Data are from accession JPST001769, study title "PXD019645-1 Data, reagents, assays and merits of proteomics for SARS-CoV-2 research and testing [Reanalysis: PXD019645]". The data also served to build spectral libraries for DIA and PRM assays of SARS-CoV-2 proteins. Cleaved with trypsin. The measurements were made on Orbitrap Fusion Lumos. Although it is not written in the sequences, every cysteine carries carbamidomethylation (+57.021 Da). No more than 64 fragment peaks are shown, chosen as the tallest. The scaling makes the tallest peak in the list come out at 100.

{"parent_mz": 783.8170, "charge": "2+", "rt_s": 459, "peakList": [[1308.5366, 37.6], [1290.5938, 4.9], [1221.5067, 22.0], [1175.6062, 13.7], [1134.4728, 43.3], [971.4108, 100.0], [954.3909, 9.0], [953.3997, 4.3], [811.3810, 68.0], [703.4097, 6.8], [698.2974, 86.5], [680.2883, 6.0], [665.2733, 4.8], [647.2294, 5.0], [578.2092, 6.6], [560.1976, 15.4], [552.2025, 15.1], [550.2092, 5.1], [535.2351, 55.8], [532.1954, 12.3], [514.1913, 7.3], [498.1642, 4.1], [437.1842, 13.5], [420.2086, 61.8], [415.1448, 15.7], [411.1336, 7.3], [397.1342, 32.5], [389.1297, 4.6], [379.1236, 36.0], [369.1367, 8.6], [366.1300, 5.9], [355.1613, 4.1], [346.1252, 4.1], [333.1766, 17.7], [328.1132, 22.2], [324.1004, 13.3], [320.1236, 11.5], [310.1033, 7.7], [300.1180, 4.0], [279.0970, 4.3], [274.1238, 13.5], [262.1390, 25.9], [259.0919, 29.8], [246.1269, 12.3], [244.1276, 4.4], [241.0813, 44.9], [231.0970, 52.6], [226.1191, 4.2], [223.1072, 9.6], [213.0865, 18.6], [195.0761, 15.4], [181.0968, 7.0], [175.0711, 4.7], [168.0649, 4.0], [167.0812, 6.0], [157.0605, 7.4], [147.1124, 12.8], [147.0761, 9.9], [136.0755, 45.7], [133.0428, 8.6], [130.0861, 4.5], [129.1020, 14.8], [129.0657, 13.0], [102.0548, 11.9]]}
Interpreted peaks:
- y1 +K, 147.1124
- y2 +D, 262.1390
- y3 +A, 333.1766
- y4 +S, 420.2086
- y5 +D, 535.2351
- y6 +Y, 698.2974
- y7 +L, 811.3810
- y8 +C, 971.4108
- y9 +Y, 1134.4728
- y10 +S, 1221.5067
- y11 +S, 1308.5366
- b2 +EE, 259.0919
- b3 +S, 346.1252
- y1-18, 129.1020
- y1-17, 130.0861
- y2-18, 244.1276
- y6-18, 680.2883
- y8-18, 953.3997
- y8-17, 954.3909
- b2-18, 241.0813
- b3-18, 328.1132
- b4-18, 415.1448
- b5-18, 578.2092
- a1, 102.0548
- a2, 231.0970
- internal-SS-28, 147.0761
- internal-SS-18, 157.0605
- internal-SS, 175.0711
- internal-CL-28, 246.1269
- internal-CL, 274.1238
- internal-YD, 279.0970
- internal-YC, 324.1004
- internal-YDS, 366.1300
- internal-DSAD, 389.1297
- internal-SYC, 411.1336
- internal-YCL, 437.1842
- internal-SSYC, 498.1642
- imm. C(cam), 133.0428
- imm. Y, 136.0755
Top hit: EESSYCLYDSADK (confidence 0.99)
Mods: only the fixed ones
Chemical formula: C65H95N15O28S
Theoretical neutral mass: 1565.6192 Da
Bond coverage: 11 of 12